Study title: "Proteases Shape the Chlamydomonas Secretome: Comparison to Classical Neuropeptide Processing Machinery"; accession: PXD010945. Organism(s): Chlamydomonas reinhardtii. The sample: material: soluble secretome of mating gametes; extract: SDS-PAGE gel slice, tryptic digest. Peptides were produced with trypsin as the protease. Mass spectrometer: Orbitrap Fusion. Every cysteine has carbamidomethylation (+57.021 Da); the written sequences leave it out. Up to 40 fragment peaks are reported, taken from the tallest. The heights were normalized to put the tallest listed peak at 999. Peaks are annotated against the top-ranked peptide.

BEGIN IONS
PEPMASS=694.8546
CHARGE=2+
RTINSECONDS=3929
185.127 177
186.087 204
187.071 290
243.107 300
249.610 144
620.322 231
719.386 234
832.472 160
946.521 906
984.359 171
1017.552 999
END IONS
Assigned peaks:
186.09 int. GQ
187.07 b2
620.32 y6
719.39 y7
832.47 y8
946.52 y10
1017.55 y11
Plausible peptides:
#1 ADGQAGGLVSASLDK - highly likely, 90%
Elemental formula: C57H97N17O23 | Calculated mass: 1387.6943 Da | Error: +0.2 ppm | Share of listed intensity explained: 79% | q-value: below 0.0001 | Protein: Phospholipase A-2-activating protein (CHLRE_09g389912v5, A0A2K3DE20) | Location: 120-134 | Observed mass: 1387.695 Da | Residues the ladder does not order: A1-D2, G3-Q4, S10-K15